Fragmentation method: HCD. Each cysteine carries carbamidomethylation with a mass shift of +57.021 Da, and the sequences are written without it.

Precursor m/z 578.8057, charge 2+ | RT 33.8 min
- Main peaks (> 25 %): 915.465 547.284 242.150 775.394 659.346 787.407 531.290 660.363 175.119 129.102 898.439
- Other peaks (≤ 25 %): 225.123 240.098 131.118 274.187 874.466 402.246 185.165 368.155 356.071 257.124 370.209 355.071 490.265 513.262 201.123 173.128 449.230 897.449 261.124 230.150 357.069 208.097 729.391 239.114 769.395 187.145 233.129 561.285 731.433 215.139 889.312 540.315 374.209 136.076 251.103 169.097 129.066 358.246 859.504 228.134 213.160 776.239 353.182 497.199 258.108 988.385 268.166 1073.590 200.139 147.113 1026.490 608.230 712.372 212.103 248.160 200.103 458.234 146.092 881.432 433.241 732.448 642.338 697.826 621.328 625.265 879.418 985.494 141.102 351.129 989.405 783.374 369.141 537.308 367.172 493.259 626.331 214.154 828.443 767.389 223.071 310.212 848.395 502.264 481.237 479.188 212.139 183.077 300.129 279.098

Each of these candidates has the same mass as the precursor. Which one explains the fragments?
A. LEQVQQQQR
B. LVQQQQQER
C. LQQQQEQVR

Candidate C. Matched b and y ion counts: 1 for A, 2 for B and 11 for C.

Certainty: secure
Identified fragments:
mz,ion
175.119,y1
200.139,internal QV-CO
214.154,a2
225.123,b2-NH3
228.134,internal QV
240.098,internal QE-H2O
242.150,b2
257.124,internal QQ
258.108,internal QE
274.187,y2
353.182,b3-NH3
370.209,b3
402.246,y3
449.230,y7-H2O^2
458.234,y7^2
481.237,b4-NH3
513.262,y8-H2O^2
531.290,y4
626.331,b5
659.346,y5
769.395,y6-H2O
787.407,y6
897.449,y7-H2O
898.439,y7-NH3
915.465,y7
1026.490,y8-NH3